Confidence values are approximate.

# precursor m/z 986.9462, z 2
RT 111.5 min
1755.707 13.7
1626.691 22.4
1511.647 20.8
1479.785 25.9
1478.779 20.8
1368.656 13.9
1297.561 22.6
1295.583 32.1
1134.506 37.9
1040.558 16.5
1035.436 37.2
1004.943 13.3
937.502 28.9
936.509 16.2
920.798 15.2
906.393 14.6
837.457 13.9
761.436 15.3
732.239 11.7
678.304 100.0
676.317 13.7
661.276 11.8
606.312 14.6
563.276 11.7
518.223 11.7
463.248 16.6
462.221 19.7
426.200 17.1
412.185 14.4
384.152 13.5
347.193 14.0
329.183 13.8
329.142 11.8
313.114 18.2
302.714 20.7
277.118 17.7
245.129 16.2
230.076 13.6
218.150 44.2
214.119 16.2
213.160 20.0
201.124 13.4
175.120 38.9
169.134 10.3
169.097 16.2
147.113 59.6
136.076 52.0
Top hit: RFMQDPMEVYVDDEAK
Assignment confidence: 0.99
Calculated monoisotopic mass: 1971.8706 Da | Precursor error: +3.6 ppm | Matched intensity: 53% | Cleavages seen: 10 of 15 | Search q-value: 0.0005 | Measured neutral mass: 1971.878 Da
Fragment annotation: 678.304 b5, 147.113 y1, 136.076 imm Y, 218.150 y2, 1134.506 b9, 1035.436 b8, 1295.583 y11, 1297.561 b10, 1626.691 b13, 1511.647 b12, 462.221 y4, 906.393 b7, 347.193 y3, 329.183 y3-H2O, 676.317 y6, 201.124 y2-NH3, 661.276 b5-NH3, 563.276 b4, 518.223 b8²⁺

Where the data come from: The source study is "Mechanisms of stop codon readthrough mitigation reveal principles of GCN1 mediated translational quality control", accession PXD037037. Species listed for the study: Caenorhabditis elegans and Homo sapiens. Digestion enzyme: trypsin. Instrument and fragmentation method: Q Exactive HF, HCD.